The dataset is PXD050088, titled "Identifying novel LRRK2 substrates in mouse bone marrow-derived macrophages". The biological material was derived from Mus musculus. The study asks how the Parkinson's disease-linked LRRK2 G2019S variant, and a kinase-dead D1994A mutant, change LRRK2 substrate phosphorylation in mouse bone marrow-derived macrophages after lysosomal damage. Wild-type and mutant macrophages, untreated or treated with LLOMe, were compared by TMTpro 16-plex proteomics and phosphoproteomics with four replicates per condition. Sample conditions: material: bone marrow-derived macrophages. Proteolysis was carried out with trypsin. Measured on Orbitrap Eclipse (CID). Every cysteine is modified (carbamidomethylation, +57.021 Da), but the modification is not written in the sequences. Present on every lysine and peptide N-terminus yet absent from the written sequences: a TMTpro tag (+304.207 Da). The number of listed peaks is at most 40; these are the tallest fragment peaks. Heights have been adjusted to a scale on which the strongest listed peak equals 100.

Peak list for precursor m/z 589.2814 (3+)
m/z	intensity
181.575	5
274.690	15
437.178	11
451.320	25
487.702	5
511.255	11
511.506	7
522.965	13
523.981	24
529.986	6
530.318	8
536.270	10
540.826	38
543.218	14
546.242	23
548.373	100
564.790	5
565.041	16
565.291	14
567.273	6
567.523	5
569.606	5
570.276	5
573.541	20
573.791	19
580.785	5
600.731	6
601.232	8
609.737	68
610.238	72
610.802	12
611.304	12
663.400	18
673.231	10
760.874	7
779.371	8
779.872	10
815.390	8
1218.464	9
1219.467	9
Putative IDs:
  EEAS[Phospho]QECPK (confidence 0.85)
Mass error: -1.5 ppm
Bond coverage: 2 of 8
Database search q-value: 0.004
Protein's organism: Mus musculus
Observed mass: 1764.822 Da
Order taken from the database: E1-C7
Explained peaks: y2^2+ = 274.690, y1 = 451.320, y2 = 548.373, b7 = 1218.464, b7 isotope = 1219.467